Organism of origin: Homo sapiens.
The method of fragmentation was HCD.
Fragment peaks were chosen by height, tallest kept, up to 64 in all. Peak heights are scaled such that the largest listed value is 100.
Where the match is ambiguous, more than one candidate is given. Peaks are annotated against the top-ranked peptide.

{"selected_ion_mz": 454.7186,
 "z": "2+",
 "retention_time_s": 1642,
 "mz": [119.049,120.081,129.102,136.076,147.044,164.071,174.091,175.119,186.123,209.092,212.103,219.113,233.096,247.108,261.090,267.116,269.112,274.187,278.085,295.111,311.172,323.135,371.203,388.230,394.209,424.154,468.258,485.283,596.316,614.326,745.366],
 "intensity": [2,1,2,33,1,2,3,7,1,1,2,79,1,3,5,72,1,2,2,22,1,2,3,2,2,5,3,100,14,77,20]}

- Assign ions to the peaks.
  175.119: y1 +R; 274.187: y2 +V; 388.230: y3 +N; 485.283: y4 +P; 614.326: y5 +E; 745.366: y6 +M; 295.111: b2 +YM; 424.154: b3 +E; 371.203: y3-17; 468.258: y4-17; 596.316: y5-18; 267.116: a2; 212.103: internal-PN; 233.096: internal-ME-28; 261.090: internal-ME; 311.172: internal-PNV; 136.076: immonium Y

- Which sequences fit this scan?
  - YMEPNVR	99%

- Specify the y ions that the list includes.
  y1, y2, y3, y4, y5 and y6.

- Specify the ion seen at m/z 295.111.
  The annotation at m/z 295.111 is b2, which stands for the first 2 residues (YM), charge 1+.

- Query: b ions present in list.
  b2 and b3.

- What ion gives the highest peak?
  The peak at m/z 485.283 is assigned to y4, which represents the last 4 residues (PNVR), charge 1+.